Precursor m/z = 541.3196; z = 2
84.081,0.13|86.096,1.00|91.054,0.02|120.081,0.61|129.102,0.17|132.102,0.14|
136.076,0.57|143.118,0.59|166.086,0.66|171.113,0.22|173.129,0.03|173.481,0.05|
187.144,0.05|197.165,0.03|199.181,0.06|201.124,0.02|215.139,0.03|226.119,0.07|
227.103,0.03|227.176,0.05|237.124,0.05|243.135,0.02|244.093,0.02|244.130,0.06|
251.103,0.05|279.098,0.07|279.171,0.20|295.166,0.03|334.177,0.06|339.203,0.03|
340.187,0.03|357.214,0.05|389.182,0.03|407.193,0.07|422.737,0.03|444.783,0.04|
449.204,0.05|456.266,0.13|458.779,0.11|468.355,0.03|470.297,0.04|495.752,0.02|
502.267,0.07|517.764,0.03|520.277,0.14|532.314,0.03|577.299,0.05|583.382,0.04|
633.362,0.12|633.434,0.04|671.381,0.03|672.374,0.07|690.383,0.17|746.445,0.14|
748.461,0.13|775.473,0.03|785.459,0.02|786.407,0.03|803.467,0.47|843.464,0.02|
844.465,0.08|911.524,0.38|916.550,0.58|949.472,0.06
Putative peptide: GLYDKILLF, probability 0.99
Elemental formula: C54H84N10O13 | Protein match: Serine/threonine-protein kinase D2 (PRKD2, Q9BZL6) | Location: 88-96 | Neutral mass: 1080.625 Da | Order taken from the database: G1-L2
What each peak is:
84.081,0.13 (imm(K-NH3))|86.096,1.00 (imm(L/I))|91.054,0.02 (unknown)|120.081,0.61 (imm(F))|129.102,0.17 (unknown)|132.102,0.14 (unknown)|
136.076,0.57 (imm(Y))|143.118,0.59 (a2)|166.086,0.66 (y1)|171.113,0.22 (b2)|173.129,0.03 (unknown)|173.481,0.05 (unknown)|
187.144,0.05 (unknown)|197.165,0.03 (unknown)|199.181,0.06 (int IL-CO)|201.124,0.02 (unknown)|215.139,0.03 (unknown)|226.119,0.07 (unknown)|
227.103,0.03 (unknown)|227.176,0.05 (int IL)|237.124,0.05 (unknown)|243.135,0.02 (unknown)|244.093,0.02 (unknown)|244.130,0.06 (int DK)|
251.103,0.05 (int YD-CO)|279.098,0.07 (int YD)|279.171,0.20 (y2)|295.166,0.03 (unknown)|334.177,0.06 (b3)|339.203,0.03 (unknown)|
340.187,0.03 (unknown)|357.214,0.05 (int DKI)|389.182,0.03 (unknown)|407.193,0.07 (int YDK)|422.737,0.03 (unknown)|444.783,0.04 (unknown)|
449.204,0.05 (b4)|456.266,0.13 (y7(2+))|458.779,0.11 (b8(2+))|468.355,0.03 (int KILL)|470.297,0.04 (int DKIL)|495.752,0.02 (unknown)|
502.267,0.07 (unknown)|517.764,0.03 (unknown)|520.277,0.14 (int LYDK)|532.314,0.03 (precursor-H2O(2+))|577.299,0.05 (b5)|583.382,0.04 (unknown)|
633.362,0.12 (unknown)|633.434,0.04 (y5)|671.381,0.03 (unknown)|672.374,0.07 (b6-H2O)|690.383,0.17 (b6)|746.445,0.14 (unknown)|
748.461,0.13 (y6)|775.473,0.03 (a7)|785.459,0.02 (b7-H2O)|786.407,0.03 (unknown)|803.467,0.47 (b7)|843.464,0.02 (unknown)|
844.465,0.08 (unknown)|911.524,0.38 (y7)|916.550,0.58 (b8)|949.472,0.06 (unknown)

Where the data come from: Source organism: Homo sapiens. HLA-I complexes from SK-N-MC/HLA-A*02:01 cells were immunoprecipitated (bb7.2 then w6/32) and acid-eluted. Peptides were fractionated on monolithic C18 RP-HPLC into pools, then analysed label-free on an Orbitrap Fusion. The peptides went into the measurement without being digested by a protease. The mass spectrometer used was Orbitrap Fusion, with HCD as the fragmentation method.